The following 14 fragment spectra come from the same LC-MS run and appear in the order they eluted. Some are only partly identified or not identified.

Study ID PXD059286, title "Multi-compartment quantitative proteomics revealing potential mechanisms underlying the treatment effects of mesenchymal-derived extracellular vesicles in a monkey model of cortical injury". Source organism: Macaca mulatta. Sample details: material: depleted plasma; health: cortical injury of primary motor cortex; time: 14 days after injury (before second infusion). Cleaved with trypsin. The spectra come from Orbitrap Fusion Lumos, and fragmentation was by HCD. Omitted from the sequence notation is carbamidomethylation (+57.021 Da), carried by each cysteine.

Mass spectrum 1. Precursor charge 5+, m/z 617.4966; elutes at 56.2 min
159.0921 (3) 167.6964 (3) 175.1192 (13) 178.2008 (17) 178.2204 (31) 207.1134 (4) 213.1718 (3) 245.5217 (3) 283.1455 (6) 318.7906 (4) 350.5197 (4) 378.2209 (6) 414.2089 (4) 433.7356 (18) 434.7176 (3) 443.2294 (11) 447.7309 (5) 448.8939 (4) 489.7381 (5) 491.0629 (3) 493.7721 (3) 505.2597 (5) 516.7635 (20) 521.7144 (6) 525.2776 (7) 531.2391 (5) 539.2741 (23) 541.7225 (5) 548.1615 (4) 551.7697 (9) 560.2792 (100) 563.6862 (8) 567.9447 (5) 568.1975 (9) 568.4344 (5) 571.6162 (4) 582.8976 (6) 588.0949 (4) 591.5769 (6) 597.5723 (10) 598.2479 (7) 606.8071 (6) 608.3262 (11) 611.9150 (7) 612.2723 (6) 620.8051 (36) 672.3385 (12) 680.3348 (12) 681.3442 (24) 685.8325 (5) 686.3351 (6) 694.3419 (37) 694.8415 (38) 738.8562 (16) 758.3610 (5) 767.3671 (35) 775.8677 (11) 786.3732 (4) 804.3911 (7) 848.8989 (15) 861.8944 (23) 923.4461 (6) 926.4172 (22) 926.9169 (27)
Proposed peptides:
- KNRPANHCVYFYGDEISFSCHGIRR, probability 99%
Peak labels: 175.12 y1, 414.21 b10^3, 434.72 y7-17^2, 443.23 y7^2, 489.74 b8^2, 516.76 y8^2, 539.27 b9^2, 551.77 y9-17^2, 560.28 y9^2, 620.81 b10^2, 672.34 y11-18^2, 681.34 y11^2, 685.83 b11-17^2, 686.34 b11-17^2+i, 694.34 b11^2, 694.84 b11^2+i, 738.86 y12^2, 758.36 y13-18^2, 767.37 y13^2, 775.87 b12^2, 804.39 b13^2, 848.90 y14^2, 861.89 b14^2, 926.42 b15^2, 926.92 b15^2+i

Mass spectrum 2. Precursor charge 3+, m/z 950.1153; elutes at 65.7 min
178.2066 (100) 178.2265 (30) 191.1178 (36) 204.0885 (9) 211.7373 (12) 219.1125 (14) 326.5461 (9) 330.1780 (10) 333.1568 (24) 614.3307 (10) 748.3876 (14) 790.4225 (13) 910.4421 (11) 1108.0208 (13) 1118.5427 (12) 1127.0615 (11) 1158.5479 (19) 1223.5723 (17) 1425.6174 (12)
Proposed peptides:
- AFNAETFTFHADM(+15.99)CTLSEKEKQVK, probability 60%
Peak labels: 191.12 a2, 219.11 b2, 333.16 b3, 910.44 y15^2, 1108.02 y18^2, 1158.55 y19^2

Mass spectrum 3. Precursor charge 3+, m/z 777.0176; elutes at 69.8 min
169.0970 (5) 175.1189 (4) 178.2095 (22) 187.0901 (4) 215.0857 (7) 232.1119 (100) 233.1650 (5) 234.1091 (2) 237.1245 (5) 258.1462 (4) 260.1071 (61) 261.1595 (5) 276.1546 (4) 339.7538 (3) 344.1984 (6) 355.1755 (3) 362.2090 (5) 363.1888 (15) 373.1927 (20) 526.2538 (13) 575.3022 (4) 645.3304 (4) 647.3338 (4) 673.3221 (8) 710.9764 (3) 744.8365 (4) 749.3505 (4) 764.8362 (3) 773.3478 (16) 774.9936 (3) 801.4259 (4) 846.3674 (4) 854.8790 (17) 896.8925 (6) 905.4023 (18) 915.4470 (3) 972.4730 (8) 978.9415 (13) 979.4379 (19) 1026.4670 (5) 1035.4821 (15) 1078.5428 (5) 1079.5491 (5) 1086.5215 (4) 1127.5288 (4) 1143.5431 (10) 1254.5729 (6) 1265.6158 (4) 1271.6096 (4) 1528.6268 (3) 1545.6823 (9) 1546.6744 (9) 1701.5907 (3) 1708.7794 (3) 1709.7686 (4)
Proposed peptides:
- CVLFTYGGCQGNGNKFYSEK, probability 99%
Peak labels: 232.11 a2, 233.17 int(LF-28), 258.15 y2-18, 260.11 b2, 261.16 int(LF), 276.15 y2, 344.20 int(LFT-18), 355.18 b3-18, 362.21 int(LFT), 363.19 y3, 373.19 b3, 526.25 y4, 673.32 y5, 744.84 y13^2, 764.84 y14-17^2, 773.35 y14^2, 801.43 y6, 846.37 y15-17^2, 854.88 y15^2, 896.89 y16-17^2, 905.40 y16^2, 915.45 y7, 972.47 y8, 978.94 y17^2, 979.44 y17^2+i, 1026.47 y18-18^2, 1035.48 y18^2, 1086.52 y9, 1143.54 y10, 1254.57 y11-17, 1271.61 y11, 1528.63 b14, 1545.68 y14, 1546.67 y14+i, 1708.78 y15, 1709.77 y15+i

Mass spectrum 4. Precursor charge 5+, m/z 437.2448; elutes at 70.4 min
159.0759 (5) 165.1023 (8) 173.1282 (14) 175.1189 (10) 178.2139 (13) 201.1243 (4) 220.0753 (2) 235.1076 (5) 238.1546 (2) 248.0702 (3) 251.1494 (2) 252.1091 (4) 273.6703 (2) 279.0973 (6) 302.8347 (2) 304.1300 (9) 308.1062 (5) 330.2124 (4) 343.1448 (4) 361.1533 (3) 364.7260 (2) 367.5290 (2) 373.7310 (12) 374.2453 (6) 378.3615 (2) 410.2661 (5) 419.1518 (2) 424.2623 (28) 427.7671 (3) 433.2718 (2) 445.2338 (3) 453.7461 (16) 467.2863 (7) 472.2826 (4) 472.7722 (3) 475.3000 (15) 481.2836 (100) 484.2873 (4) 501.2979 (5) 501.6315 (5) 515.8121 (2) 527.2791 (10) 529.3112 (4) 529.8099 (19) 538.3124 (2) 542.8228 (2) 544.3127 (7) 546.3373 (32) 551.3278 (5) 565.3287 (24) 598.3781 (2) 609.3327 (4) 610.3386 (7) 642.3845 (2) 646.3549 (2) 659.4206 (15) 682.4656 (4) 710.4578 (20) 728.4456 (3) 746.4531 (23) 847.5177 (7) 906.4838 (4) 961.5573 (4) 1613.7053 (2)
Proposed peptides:
- VRVELLHNPAFCSLATAKR, probability 99%
Peak labels: 173.13 int(SL-28), 175.12 y1, 201.12 int(SL), 220.08 int(CS-28), 238.15 y4^2, 248.07 int(CS), 251.15 int(LH), 252.11 int(HN), 273.67 y5^2, 302.83 y8^3, 308.11 int(FC), 330.21 y6^2, 343.14 int(CSL-18), 361.15 int(CSL), 364.73 y7-18^2, 373.73 y7^2, 424.26 b7^2, 445.23 y8-17^2, 453.75 y8^2, 472.28 b8-18^2, 472.77 b8-17^2, 475.30 y4, 481.28 b8^2, 484.29 b4, 527.28 y9^2, 529.31 y5-17, 529.81 b9^2, 546.34 y5, 565.33 b10^2, 659.42 y6, 682.47 a6, 710.46 b6, 728.45 y7-18, 746.45 y7, 847.52 b7, 906.48 y8, 961.56 b8

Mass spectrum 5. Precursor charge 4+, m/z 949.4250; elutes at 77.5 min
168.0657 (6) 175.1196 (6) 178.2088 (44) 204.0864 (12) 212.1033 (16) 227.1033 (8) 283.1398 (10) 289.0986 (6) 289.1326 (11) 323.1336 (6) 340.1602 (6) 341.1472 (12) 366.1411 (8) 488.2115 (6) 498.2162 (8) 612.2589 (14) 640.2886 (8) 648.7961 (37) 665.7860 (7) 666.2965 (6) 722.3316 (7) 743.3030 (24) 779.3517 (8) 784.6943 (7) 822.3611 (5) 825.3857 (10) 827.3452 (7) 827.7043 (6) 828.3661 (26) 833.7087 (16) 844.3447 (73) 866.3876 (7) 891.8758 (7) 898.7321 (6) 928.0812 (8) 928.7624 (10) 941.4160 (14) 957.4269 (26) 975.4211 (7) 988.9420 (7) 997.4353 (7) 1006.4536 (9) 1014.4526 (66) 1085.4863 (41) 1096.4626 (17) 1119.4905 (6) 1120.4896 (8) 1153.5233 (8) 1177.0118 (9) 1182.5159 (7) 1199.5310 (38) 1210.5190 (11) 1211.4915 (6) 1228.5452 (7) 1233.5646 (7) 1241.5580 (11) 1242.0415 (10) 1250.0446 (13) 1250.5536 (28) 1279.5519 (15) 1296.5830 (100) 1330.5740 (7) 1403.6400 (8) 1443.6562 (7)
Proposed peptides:
- KCQSWSSMTPHWHEKTPENFPNAGLTMNYCR, probability 99%
Peak labels: 175.12 y1, 212.10 int(PN), 227.10 int(PE), 283.14 int(PNA), 289.10 int(CQ), 289.13 b2, 323.13 int(PEN-18), 340.16 int(PNAG), 341.15 int(PEN), 488.21 int(PENF), 498.22 y3, 612.26 y4, 640.29 y11-17^2, 648.80 y11^2, 665.79 b11^2, 722.33 y12^2, 743.30 y5, 779.35 y13^2, 784.69 b19^3, 822.36 y20^3, 827.35 b13^2, 833.71 b20^3, 844.34 y6, 891.88 b14^2, 957.43 y7, 997.44 y8-17, 1006.45 b16^2, 1014.45 y8, 1085.49 y9, 1096.46 b9, 1119.49 b18^2, 1182.52 y10-17, 1199.53 y10, 1241.56 b20-17^2, 1250.04 b20^2, 1250.55 b20^2+i, 1279.55 y11-17, 1296.58 y11, 1330.57 b11, 1443.66 y12

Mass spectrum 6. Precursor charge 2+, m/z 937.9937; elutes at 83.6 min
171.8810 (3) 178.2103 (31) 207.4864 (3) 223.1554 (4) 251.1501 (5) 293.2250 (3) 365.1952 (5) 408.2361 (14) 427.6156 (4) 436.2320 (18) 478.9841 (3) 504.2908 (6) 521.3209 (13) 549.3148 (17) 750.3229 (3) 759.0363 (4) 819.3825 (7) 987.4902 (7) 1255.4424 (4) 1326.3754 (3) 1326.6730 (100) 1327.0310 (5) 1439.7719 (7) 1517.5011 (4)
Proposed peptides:
- ALNHLPLEYNSALYTR, probability 60%
Peak labels: 223.16 int(HL-28), 251.15 int(HL), 365.20 int(LNH), 408.24 a4, 436.23 b4, 521.32 a5, 549.31 b5, 987.49 y8, 1326.67 y11, 1439.77 y12

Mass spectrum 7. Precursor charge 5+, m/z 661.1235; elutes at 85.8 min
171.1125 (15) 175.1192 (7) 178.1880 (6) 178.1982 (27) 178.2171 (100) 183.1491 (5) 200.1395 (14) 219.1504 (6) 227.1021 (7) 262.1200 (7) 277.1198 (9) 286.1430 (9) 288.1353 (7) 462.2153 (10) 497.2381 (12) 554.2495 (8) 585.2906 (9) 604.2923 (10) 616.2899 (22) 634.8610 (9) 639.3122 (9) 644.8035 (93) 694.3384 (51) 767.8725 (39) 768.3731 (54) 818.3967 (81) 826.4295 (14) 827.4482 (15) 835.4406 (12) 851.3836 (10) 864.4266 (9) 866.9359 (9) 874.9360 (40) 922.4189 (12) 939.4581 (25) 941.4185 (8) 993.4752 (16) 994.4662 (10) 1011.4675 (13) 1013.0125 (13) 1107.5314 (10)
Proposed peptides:
- AVDTVHTPEAAANFELTFVGPQHAGSYRCR, probability 90%
Peak labels: 171.11 b2, 175.12 y1, 227.10 int(PE), 262.12 int(NF), 277.12 int(FE), 286.14 b3, 616.29 y10^2, 639.31 b13^2, 644.80 y11^2, 694.34 y12^2, 767.87 y13^2, 768.37 y13^2+i, 818.40 y14^2, 874.94 y15^2, 939.46 y16^2

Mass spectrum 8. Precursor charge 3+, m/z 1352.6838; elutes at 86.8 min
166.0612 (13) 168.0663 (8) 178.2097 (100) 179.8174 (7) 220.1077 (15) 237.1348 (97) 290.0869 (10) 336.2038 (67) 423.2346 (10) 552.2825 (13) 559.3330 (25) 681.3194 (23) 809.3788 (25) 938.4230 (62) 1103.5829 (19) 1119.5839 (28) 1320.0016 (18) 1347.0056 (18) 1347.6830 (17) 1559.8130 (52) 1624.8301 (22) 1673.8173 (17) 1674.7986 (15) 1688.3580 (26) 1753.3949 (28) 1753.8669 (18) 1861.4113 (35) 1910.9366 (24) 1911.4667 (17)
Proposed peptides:
- VHVSEEGAEPEAMLQVLGPKPALPAGTEDTAKEDAANRK, probability 90%
Peak labels: 237.13 b2, 336.20 b3, 423.23 b4, 552.28 b5, 559.33 y5, 681.32 b6, 809.38 b8, 938.42 b9, 1103.58 y10, 1347.01 precursor-17^3, 1559.81 y30^2, 1673.82 y16, 1688.36 y33^2

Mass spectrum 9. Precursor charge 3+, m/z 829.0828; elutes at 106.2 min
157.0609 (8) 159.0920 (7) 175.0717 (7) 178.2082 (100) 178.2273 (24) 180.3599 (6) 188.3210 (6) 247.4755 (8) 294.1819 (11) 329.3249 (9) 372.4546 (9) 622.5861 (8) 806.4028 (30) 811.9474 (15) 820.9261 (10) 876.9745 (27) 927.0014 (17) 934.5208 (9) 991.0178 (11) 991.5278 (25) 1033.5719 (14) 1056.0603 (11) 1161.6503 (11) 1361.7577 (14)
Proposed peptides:
- SSSNEEVMFLTVQVKGPTQEFK, probability 90%
Peak labels: 157.06 b2-18, 175.07 b2, 294.18 y2, 806.40 y7, 876.97 y15^2, 991.02 y17^2, 991.53 y17^2+i, 1033.57 y9, 1361.76 y12

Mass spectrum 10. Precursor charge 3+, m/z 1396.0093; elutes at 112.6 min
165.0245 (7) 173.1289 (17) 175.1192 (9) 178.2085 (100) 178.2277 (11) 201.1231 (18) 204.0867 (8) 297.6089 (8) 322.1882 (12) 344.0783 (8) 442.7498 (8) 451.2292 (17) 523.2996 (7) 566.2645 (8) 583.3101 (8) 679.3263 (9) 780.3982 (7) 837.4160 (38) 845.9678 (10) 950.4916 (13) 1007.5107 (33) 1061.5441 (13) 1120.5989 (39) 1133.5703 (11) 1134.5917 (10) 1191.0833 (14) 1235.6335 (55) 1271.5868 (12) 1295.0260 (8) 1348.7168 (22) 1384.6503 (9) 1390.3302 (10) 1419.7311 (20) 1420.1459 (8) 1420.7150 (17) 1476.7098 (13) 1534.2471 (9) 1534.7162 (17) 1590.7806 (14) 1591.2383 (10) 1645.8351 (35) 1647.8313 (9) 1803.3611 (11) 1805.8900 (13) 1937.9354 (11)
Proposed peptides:
- TVIGPDGHKEVTKEVVTSEDGSDCPEAIDLGIGTLDEFR, probability 99%
Peak labels: 173.13 a2, 175.12 y1, 201.12 b2, 322.19 y2, 451.23 y3, 566.26 y4, 583.31 b6, 780.40 y6, 837.42 y7, 950.49 y8, 1007.51 y9, 1061.54 b20^2, 1120.60 y10, 1133.57 b22^2, 1191.08 b23^2, 1235.63 y11, 1348.72 y12, 1390.33 precursor-17^3, 1419.73 y13, 1476.71 y27^2, 1645.84 y15, 1805.89 y16

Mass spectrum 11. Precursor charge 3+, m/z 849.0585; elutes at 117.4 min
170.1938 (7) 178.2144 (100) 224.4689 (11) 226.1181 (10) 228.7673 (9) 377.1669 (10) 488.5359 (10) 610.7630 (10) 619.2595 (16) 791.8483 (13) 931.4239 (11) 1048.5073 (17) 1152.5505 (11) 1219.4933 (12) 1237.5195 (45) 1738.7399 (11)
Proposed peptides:
- AQGFTEDSIVFLPQTDKCMTEQ, probability 60%
Peak labels: 377.17 y3, 619.26 y10^2, 931.42 b9-18, 1048.51 b10, 1219.49 y10-18, 1237.52 y10

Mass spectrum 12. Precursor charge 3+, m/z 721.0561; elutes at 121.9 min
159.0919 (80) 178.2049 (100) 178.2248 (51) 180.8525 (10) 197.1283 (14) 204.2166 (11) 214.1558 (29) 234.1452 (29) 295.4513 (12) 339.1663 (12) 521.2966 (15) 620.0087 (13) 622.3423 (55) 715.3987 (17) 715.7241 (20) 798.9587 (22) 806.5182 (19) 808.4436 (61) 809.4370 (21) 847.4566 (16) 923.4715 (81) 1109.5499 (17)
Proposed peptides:
- QLNLKLLDNWDSVTSTVSK, probability 90%
Peak labels: 159.09 imm. W, 214.16 a2, 234.15 y2, 339.17 b3-17, 521.30 y5, 622.34 y6, 806.52 b7-17, 808.44 y8, 923.47 y9, 1109.55 y10

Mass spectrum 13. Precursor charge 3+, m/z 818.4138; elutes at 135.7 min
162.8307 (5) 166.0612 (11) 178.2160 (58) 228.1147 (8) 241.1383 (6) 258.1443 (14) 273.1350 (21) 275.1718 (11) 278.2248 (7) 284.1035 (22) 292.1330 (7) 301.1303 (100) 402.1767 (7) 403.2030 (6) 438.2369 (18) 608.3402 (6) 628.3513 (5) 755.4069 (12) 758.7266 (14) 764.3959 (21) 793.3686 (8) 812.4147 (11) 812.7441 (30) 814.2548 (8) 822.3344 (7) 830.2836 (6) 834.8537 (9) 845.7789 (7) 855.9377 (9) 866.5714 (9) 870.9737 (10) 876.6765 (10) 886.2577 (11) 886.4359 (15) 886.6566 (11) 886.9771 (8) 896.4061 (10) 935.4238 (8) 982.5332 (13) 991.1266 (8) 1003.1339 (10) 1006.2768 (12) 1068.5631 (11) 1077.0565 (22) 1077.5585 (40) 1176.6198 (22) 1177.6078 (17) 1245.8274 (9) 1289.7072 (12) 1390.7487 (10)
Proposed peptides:
- YHTDTGFLQTLGHNLFGLYQK, probability 99%
Peak labels: 258.14 y2-17, 273.14 a2, 275.17 y2, 301.13 b2, 402.18 b3, 438.24 y3, 608.34 y5, 755.41 y6, 793.37 b14^2, 812.41 precursor-18^3, 812.74 precursor-17^3, 822.33 b7, 935.42 b8, 982.53 y8, 1077.06 y19^2, 1077.56 y19^2+i, 1176.62 y10, 1289.71 y11, 1390.75 y12

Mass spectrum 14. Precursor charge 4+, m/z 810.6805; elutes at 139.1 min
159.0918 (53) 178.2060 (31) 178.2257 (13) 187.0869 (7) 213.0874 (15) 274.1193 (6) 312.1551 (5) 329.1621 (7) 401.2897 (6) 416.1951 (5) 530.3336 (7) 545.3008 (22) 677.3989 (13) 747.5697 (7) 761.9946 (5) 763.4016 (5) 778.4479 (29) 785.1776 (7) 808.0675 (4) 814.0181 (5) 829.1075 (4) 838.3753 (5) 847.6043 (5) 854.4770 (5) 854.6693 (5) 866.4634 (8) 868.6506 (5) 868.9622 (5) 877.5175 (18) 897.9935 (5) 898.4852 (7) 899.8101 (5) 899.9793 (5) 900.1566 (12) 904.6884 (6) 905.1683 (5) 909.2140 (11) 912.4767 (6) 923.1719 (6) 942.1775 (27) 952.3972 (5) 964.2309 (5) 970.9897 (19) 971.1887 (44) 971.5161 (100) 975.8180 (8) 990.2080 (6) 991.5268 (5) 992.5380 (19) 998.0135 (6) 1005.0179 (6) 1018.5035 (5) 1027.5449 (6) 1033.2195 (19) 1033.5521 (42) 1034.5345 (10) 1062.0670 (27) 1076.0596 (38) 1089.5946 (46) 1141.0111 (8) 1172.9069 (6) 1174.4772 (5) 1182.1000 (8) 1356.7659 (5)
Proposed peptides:
- AAWSGAVLAGRDAVLRCEGPIPDVTFELLR, probability 90%
Peak labels: 159.09 imm. W, 213.09 int(PD), 274.12 int(WS), 312.16 int(PDV), 329.16 b3, 401.29 y3, 416.20 b4, 530.33 y4, 545.30 y9^2, 677.40 y5, 778.45 y6, 866.46 y23^3, 868.96 b17-18^2, 877.52 y7, 923.17 y25^3, 942.18 y26^3, 970.99 b19^2, 971.19 y27^3, 971.52 y27^3+i, 992.54 y8, 1033.22 y28^3, 1033.55 y28^3+i, 1076.06 b21^2, 1089.59 y9, 1182.10 b23^2, 1356.77 y12